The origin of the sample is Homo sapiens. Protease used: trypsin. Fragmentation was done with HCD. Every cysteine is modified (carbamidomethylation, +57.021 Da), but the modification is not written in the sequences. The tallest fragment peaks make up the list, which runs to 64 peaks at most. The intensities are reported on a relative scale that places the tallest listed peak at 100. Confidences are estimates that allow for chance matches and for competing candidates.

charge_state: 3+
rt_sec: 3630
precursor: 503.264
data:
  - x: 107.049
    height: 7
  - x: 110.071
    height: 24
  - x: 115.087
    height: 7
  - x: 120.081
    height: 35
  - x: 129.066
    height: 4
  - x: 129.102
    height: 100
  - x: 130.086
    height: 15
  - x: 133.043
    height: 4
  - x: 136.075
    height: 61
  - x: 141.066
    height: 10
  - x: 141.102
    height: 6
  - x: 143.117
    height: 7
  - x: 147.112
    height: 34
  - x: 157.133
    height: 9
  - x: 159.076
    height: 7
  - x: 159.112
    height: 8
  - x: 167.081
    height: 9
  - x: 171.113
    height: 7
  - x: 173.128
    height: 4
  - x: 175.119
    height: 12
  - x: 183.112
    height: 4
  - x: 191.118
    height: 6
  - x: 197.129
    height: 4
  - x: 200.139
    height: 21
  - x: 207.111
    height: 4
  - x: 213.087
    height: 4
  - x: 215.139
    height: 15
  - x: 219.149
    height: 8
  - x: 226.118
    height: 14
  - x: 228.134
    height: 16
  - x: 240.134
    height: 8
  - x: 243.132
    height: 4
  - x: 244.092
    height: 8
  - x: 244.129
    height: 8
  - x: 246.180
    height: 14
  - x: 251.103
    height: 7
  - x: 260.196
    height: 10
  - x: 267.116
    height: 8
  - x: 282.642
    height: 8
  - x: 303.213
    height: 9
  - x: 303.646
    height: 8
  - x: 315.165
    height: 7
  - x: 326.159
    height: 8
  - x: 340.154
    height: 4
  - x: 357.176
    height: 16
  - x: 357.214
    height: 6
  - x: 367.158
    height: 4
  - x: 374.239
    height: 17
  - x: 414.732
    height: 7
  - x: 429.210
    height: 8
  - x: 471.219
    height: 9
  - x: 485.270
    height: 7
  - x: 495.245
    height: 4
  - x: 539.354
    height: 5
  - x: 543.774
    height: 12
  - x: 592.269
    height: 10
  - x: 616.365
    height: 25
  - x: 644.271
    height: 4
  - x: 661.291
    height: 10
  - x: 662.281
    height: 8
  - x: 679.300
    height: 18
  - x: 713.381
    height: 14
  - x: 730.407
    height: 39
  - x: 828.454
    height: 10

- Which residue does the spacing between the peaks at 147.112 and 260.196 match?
  A gap of 113.084 fits leucine or isoleucine (L/I), residue mass 113.084.

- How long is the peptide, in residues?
  It has 13 residues.

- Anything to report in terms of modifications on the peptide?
  The answer is no.

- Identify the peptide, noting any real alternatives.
  ADKNYSVNLENLK (firm, 98%)

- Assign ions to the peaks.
  y1 (147.112), y2 (260.196), y3 (374.239), y5 (616.365), y6 (730.407), b3 (315.165), b4 (429.210), b5 (592.269), b6 (679.300), b6^2 (340.154), y1-H2O (129.102), y1-NH3 (130.086), y3-NH3 (357.214), y4-H2O (485.270), y6-NH3 (713.381), b6-H2O (661.291), b6-NH3 (662.281), a2 (159.076), int. NLE (357.176), int. NLEN (471.219), immonium Y (136.075)